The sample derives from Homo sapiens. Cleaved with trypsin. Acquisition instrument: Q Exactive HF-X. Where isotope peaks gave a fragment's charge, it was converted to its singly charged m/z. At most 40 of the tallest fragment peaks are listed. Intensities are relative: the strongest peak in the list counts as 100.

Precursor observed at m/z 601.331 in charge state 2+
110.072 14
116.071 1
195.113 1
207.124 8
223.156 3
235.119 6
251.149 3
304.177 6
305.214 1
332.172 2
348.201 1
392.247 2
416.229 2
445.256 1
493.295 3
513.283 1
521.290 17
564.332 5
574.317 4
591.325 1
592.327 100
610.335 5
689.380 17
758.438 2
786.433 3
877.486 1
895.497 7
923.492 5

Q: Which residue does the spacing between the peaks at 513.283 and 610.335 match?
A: Delta = 97.052; match: proline (P) (residue mass 97.053).

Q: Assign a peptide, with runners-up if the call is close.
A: (tmtpro)-SEAPPHIF
Estimated probability: 99%

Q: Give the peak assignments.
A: Imm-H at 110.072, int. PP at 195.113, int. PH-CO at 207.124, int. HI-CO at 223.156, int. PH at 235.119, int. HI at 251.149, cleaved tag at 305.214, int. PPH at 332.172, int. PHI at 348.201, b1 at 392.247, y3 at 416.229, int. PPHI at 445.256, a2 at 493.295, y4 at 513.283, b2 at 521.290, a3 at 564.332, b3-H2O at 574.317, b3 at 592.327, y5 at 610.335, b4 at 689.380, a5 at 758.438, b5 at 786.433, a6 at 895.497, b6 at 923.492